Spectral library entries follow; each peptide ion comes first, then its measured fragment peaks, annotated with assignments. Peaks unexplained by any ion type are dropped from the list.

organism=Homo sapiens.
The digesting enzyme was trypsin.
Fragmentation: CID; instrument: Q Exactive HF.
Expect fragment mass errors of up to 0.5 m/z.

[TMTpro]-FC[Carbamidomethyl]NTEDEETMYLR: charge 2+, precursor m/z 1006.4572
451.32 11 y3
452.30 24 b1
612.28 8 b2
683.32 30 y5
684.30 8 y5 M+1
726.40 12 b3
812.42 24 y6
827.43 10 b4
941.41 100 y7
942.42 31 y7 M+1
956.43 27 b5
997.75 26 precursor-H2O++
1056.43 24 y8
1071.45 83 b6
1072.46 19 b6 M+1
1185.47 9 y9
1200.53 22 b7
1286.55 13 y10
1329.52 23 b8
1400.55 12 y11
1430.61 7 b9
1543.56 12 y12-NH3 or b10-H2O
1560.60 29 y12
1837.72 13 b12
Confidence: 99%

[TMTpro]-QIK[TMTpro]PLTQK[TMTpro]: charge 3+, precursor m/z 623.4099
433.30 28 b1
451.32 35 y1
489.90 100 b3++
546.42 21 b2
579.31 23 y2
595.24 79 b5++
617.47 19 precursor-H2O+++
645.59 17 b6++
661.89 19 y6++
680.44 21 y3
718.59 32 y7++
890.56 59 y5
891.54 24 y5 M+1
Confidence: 99%